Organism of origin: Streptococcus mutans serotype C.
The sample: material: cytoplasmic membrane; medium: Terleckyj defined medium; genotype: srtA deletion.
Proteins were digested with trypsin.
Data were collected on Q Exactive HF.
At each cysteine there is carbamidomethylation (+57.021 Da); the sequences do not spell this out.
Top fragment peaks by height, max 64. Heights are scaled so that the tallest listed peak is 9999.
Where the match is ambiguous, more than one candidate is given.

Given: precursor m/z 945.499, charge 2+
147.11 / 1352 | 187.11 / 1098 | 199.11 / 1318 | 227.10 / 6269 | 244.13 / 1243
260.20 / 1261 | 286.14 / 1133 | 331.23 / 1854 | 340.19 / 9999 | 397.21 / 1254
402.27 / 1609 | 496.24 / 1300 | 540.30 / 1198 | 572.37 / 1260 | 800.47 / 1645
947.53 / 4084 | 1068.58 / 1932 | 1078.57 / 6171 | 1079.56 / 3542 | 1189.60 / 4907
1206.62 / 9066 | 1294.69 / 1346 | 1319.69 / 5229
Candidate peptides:
- GSSPELIQMFNNGLAALK 90%
PTMs: none
Molecular formula: C83H136N22O26S
Monoisotopic mass: 1888.9717 Da
Matched intensity: 78%
Cleavages seen: 10 of 17
Protein match: ABC transporter substrate-binding protein/permease (IGS65_004085, A0AAX1K5A2)
Location: 462-479
Taxon: Streptococcus mutans
Neutral mass: 1888.983 Da
Matched peaks:
147.11 / 1352 = y1 | 187.11 / 1098 = unknown | 199.11 / 1318 = unknown | 227.10 / 6269 = int PE | 244.13 / 1243 = unknown
260.20 / 1261 = y2 | 286.14 / 1133 = unknown | 331.23 / 1854 = y3 | 340.19 / 9999 = int PEL | 397.21 / 1254 = unknown
402.27 / 1609 = y4 | 496.24 / 1300 = unknown | 540.30 / 1198 = unknown | 572.37 / 1260 = y6 | 800.47 / 1645 = y8
947.53 / 4084 = y9 | 1068.58 / 1932 = unknown | 1078.57 / 6171 = y10 | 1079.56 / 3542 = unknown | 1189.60 / 4907 = y11-NH3
1206.62 / 9066 = y11 | 1294.69 / 1346 = unknown | 1319.69 / 5229 = y12